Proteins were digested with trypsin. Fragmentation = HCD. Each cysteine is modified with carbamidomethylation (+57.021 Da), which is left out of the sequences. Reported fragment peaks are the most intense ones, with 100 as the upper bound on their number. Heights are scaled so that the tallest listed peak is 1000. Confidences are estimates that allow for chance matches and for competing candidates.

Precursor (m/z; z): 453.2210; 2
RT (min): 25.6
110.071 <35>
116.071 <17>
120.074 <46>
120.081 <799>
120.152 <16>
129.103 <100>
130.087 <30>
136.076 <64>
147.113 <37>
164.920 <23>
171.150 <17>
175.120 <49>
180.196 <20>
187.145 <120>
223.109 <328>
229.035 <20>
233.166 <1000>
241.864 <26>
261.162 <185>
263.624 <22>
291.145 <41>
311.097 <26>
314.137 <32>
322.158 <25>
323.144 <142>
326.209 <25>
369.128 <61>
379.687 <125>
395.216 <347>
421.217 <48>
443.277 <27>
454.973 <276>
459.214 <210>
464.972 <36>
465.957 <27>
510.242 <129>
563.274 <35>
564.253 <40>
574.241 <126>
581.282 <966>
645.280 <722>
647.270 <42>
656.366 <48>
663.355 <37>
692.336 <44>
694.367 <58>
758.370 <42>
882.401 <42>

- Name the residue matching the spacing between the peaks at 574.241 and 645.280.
  Delta = 71.039; match: alanine (A) (residue mass 71.037).

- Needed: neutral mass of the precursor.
  Mass (neutral) 904.427 Da, computed as (m/z − 1.00728) × 2.

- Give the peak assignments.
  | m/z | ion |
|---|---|
| 175.120 | y1 +R |
| 322.158 | y2 +M[+15.9949] |
| 459.214 | y3 +H |
| 574.241 | y4 +D |
| 645.280 | y5 +A |
| 323.144 | y5++ |
| 758.370 | y6 +I |
| 379.687 | y6++ |
| 261.162 | b2 +FI |
| 395.216 | y3-CH4SO |
| 510.242 | y4-CH4SO |
| 581.282 | y5-CH4SO |
| 291.145 | y5-CH4SO++ |
| 314.137 | y5-H2O++ |
| 694.367 | y6-CH4SO |
| 233.166 | a2 |
| 110.071 | imm H |
| 120.081 | imm F |

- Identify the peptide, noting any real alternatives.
  FIADHM[+15.9949]R [very strong]

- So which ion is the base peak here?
  m/z: 233.166 | Ion: a2 | Description: the first 2 residues (FI), charge 1+, minus CO

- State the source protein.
  Neuronal acetylcholine receptor subunit beta-2 (CHRNB2, P17787), residues 433 to 439.